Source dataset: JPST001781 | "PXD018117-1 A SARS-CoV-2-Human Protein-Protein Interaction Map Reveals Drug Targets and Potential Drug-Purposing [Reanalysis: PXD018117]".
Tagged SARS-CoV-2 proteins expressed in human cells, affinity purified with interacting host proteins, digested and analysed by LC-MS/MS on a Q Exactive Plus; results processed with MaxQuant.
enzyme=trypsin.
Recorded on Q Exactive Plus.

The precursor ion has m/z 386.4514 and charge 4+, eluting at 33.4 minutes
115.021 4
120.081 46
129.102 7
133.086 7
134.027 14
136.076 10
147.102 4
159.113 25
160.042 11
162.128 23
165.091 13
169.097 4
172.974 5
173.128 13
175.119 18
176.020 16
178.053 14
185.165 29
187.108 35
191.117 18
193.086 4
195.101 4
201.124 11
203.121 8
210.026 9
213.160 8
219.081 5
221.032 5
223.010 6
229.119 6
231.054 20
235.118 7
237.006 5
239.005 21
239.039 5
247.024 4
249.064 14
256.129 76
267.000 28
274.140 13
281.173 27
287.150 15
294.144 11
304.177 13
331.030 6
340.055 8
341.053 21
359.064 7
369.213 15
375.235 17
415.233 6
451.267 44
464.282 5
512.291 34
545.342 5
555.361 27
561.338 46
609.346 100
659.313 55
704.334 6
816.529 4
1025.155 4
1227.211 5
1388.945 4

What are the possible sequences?
#1 FRIDGDMVPHISR (0.99)

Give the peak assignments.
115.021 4 unassigned
120.081 46 imm F
129.102 7 unassigned
133.086 7 unassigned
134.027 14 unassigned
136.076 10 unassigned
147.102 4 unassigned
159.113 25 unassigned
160.042 11 unassigned
162.128 23 unassigned
165.091 13 unassigned
169.097 4 unassigned
172.974 5 unassigned
173.128 13 unassigned
175.119 18 y1
176.020 16 unassigned
178.053 14 unassigned
185.165 29 unassigned
187.108 35 unassigned
191.117 18 unassigned
193.086 4 unassigned
195.101 4 unassigned
201.124 11 unassigned
203.121 8 unassigned
210.026 9 unassigned
213.160 8 unassigned
219.081 5 unassigned
221.032 5 unassigned
223.010 6 unassigned
229.119 6 unassigned
231.054 20 unassigned
235.118 7 unassigned
237.006 5 unassigned
239.005 21 unassigned
239.039 5 unassigned
247.024 4 unassigned
249.064 14 unassigned
256.129 76 unassigned
267.000 28 unassigned
274.140 13 unassigned
281.173 27 unassigned
287.150 15 b2-NH3
294.144 11 unassigned
304.177 13 b2
331.030 6 unassigned
340.055 8 unassigned
341.053 21 unassigned
359.064 7 unassigned
369.213 15 unassigned
375.235 17 y3
415.233 6 unassigned
451.267 44 unassigned
464.282 5 unassigned
512.291 34 y4
545.342 5 unassigned
555.361 27 unassigned
561.338 46 unassigned
609.346 100 y5
659.313 55 unassigned
704.334 6 b6
816.529 4 unassigned
1025.155 4 unassigned
1227.211 5 unassigned
1388.945 4 unassigned

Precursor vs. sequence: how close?
A theoretical m/z of 386.4516 puts the error at -0.5 ppm.